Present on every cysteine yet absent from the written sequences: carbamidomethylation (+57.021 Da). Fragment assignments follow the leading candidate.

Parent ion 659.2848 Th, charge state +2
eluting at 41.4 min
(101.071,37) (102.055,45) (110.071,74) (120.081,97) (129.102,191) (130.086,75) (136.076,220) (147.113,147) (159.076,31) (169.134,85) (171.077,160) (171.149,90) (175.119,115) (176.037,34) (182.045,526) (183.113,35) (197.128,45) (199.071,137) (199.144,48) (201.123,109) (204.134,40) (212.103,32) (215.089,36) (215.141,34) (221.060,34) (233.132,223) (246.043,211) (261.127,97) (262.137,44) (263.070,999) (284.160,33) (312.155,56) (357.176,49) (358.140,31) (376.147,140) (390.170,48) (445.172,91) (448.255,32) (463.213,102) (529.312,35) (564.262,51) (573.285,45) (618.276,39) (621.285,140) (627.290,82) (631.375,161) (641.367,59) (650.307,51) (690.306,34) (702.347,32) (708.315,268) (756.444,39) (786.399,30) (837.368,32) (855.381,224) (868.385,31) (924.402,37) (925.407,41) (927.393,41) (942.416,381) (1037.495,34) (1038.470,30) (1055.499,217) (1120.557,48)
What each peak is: 147.113 [y1 +K]; 262.137 [y2 +D]; 463.213 [y4 +SN]; 564.262 [y5 +T]; 621.285 [y6 +G]; 708.315 [y7 +S]; 855.381 [y8 +F]; 942.416 [y9 +S]; 1055.499 [y10 +L]; 263.070 [b2 +DM(+15.99)]; 129.102 [y1-H2O]; 130.086 [y1-NH3]; 690.306 [y7-H2O]; 837.368 [y8-H2O]; 924.402 [y9-H2O]; 1037.495 [y10-H2O]; 1038.470 [y10-NH3]; 199.071 [b2-CH4SO]; 312.155 [b3-CH4SO]; 358.140 [b3-H2O]; 445.172 [b4-H2O]; 159.076 [internal GT]; 183.113 [internal LS-H2O]; 201.123 [internal LS]; 233.132 [internal M(+15.99)L-CO]; 261.127 [internal M(+15.99)L]; 120.081 [Imm-F]; 925.407 [y9-H2O M+1]
First choice: DM(+15.99)LSFSGTSNDK
Estimated confidence: 99%
Modified residues: oxidation on M2; Chemical formula: C53H84N14O23S; Precursor mass error: -0.3 ppm; Share of listed intensity explained: 58%; Bond coverage: 9 of 11; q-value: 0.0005; Source protein: CS domain-containing protein (Esi_0301_0005, D8LKN6); Residues: 36-47; Protein's organism: Ectocarpus siliculosus; Stretches of unproven order: D1-M2, S9-N10

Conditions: The material is from Ectocarpus siliculosus. The sample: strain: Ec32; material: histones from isolated nuclei; extract: acid-extracted histones, SDS-PAGE gel band, protease digest. Protease for the digest: trypsin. Fragment spectra were generated by HCD and measured on Q Exactive HF-X.